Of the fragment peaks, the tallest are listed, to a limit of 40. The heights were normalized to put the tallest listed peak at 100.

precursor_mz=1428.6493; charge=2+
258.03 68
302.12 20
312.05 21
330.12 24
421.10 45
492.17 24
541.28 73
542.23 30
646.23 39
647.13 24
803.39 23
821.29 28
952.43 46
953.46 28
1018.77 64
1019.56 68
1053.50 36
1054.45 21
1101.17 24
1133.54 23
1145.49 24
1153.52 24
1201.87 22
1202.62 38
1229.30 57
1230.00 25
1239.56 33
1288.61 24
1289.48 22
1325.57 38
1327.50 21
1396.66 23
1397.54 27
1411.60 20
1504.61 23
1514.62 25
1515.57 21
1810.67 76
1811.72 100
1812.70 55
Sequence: unknown

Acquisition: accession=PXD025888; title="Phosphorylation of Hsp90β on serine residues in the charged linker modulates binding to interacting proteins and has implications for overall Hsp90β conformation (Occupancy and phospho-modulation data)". Sample: Homo sapiens. Spectrometer: Orbitrap Fusion. Expect fragment mass errors of up to 0.5 m/z.